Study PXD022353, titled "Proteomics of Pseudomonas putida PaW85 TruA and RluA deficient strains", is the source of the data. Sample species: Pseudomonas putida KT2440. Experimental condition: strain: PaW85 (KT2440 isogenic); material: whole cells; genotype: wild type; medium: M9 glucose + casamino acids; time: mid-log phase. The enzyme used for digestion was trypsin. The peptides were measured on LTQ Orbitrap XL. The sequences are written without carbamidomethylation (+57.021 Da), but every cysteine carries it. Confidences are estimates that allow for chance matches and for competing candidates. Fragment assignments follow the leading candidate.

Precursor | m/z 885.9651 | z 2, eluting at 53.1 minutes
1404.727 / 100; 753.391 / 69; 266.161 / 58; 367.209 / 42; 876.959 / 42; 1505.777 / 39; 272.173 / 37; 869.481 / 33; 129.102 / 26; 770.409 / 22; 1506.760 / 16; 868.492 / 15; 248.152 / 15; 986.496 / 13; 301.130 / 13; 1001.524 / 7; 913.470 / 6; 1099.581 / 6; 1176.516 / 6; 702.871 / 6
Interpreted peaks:
y2 272.173
y8 770.409
y10 986.496
y11 1099.581
y14 1404.727
y14++ 702.871
y15 1505.777
y15++ 753.391
b2 266.161
b3 367.209
b9 1001.524
b2-H2O 248.152
b8-H2O 868.492
p-H2O++ 876.959
Peptide call: HKTPAHITDAALGGEPR - 90%
Modifications: none
Chemical formula: C76H123N25O24
Calculated monoisotopic mass: 1769.9173 Da
Explained intensity: 82%
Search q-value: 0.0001
Protein: Glucokinase (glk, Q88P42)
Position in protein: 213-229
Organism: Pseudomonas putida
Residues the ladder does not order: H1-K2, P4-H6, T8-D9, A10-E15, P16-R17